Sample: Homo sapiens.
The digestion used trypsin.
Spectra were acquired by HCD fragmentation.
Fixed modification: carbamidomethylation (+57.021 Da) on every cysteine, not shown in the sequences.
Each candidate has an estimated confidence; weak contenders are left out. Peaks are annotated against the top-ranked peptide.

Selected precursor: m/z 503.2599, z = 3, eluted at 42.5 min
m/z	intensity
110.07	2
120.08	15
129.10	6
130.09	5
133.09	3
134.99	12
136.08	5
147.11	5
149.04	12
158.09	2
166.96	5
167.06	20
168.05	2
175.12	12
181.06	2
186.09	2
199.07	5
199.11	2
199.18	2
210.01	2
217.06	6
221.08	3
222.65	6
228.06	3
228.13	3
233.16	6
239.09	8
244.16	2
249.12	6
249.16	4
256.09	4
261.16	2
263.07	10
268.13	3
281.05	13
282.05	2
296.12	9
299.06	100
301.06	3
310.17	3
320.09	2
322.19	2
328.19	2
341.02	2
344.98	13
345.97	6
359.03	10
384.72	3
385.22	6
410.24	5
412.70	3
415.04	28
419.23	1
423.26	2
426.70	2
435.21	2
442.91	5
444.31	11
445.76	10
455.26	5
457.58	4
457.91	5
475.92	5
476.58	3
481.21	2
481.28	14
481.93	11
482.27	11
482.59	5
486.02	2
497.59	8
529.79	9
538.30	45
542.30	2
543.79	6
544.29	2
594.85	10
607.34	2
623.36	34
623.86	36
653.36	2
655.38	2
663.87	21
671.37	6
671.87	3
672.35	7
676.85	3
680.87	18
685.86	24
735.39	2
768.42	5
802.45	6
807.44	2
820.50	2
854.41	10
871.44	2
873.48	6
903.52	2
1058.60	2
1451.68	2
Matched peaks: [(175.12, "y1 +R"), (444.31, "y3 +RI"), (222.65, "y3++"), (410.24, "y6++ +FLD"), (445.76, "y7++ +A"), (481.28, "y8++ +A"), (538.30, "y9++ +N"), (594.85, "y10++ +I"), (623.36, "y11++ +G"), (680.87, "y12++ +D"), (263.07, "b2 +M[Oxidation]D"), (320.09, "b3 +G"), (158.09, "y1-NH3"), (542.30, "y4-NH3"), (655.38, "y5-NH3"), (328.19, "y5-NH3++"), (802.45, "y6-NH3"), (873.48, "y7-NH3"), (529.79, "y9-NH3++"), (671.87, "y12-H2O++"), (672.35, "y12-NH3++"), (199.07, "b2-CH4SO"), (256.09, "b3-CH4SO"), (481.93, "precursor-CH4SO+++"), (497.59, "precursor-NH3+++"), (385.22, "LDR internal"), (120.08, "F immonium"), (623.86, "y11++ iso1")]
Peptide candidates:
#1 M[Oxidation]DGINAAFLDRIR 99%
Formula: C64H106N20O20S; Mass error: -2.3 ppm; Bond coverage: 9 of 12; From protein: Endonuclease/exonuclease/phosphatase family domain-containing protein 1 (EEPD1, Q7L9B9); Location: 180-192; Organism: Homo sapiens; Order not shown by the fragments: F8-D10, R11-I12